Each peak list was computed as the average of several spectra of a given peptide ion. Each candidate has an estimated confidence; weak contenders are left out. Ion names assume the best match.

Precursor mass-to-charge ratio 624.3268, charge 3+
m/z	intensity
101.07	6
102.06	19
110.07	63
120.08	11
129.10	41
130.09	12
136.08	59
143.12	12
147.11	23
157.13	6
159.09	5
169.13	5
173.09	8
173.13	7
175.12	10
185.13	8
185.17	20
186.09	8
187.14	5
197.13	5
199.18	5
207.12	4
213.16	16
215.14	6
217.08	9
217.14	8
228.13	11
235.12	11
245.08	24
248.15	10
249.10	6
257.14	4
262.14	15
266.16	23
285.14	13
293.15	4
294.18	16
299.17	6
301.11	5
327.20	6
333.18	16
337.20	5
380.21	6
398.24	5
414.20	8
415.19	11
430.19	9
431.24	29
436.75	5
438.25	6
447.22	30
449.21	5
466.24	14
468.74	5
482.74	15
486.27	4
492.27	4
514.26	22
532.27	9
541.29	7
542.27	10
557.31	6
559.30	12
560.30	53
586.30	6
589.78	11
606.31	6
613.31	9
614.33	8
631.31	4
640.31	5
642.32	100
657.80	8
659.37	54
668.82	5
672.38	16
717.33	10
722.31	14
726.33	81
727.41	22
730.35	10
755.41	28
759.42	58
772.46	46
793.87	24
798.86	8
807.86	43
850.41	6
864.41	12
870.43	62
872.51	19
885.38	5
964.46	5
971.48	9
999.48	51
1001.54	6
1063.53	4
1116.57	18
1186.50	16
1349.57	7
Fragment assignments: 642.32 -> b6; 110.07 -> imm H; 870.43 -> b8; 759.42 -> y6; 999.48 -> b9; 129.10 -> y1-H2O; 431.24 -> y3; 755.41 -> b7; 147.11 -> y1; 727.41 -> a7; 514.26 -> b4; 872.51 -> y7; 102.06 -> imm E; 1116.57 -> y9; 672.38 -> y5; 294.18 -> y2; 466.24 -> int. SLQH; 130.09 -> y1-NH3; 559.30 -> y4; 120.08 -> imm F; 415.19 -> b3; 228.13 -> int. VAG; 542.27 -> y4-NH3; 971.48 -> a9; 614.33 -> a6; 541.29 -> y4-H2O; 1001.54 -> y8; 380.21 -> y6 2+; 101.07 -> imm Q; 436.75 -> y7 2+; 492.27 -> y8-H2O 2+; 486.27 -> a4; 293.15 -> b5 2+
Matches: {"REEVAGIDELSLQHFK": "99%"}
Mods: none
Calculated monoisotopic mass: 1869.9585 Da
Share of listed intensity explained: 45%

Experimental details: The sample under study is from Escherichia coli. Ion dissociation was performed by HCD.